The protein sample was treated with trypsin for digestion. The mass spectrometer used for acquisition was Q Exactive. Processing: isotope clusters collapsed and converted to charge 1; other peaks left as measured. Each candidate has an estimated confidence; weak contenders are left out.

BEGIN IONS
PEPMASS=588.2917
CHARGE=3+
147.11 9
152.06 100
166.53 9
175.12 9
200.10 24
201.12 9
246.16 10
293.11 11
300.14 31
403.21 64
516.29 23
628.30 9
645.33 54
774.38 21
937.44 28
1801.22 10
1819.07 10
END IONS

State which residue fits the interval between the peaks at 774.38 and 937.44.
Gap 163.06: tyrosine (Y), residue mass 163.06.

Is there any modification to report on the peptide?
Modifications to report: none.

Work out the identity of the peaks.
175.12  y1 +R
403.21  y4 +GNG
516.29  y5 +L
645.33  y6 +E
774.38  y7 +E
937.44  y8 +Y
200.10  b2 +AQ
628.30  b6
293.11  int. YE

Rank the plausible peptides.
AQIEGEVVYEELGNGR, near certain, 99%

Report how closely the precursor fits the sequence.
Calculation gives m/z 588.2917, hence an error of 0.0 ppm.

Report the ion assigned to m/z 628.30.
The ion b6 gives the peak at m/z 628.30; it corresponds to the first 6 residues (AQIEGE), charge 1+.

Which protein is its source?
Acetyl-CoA carboxylase (pod-2, H2L0M0), residues 1629 to 1644.

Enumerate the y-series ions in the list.
y1, y4, y5, y6, y7 and y8.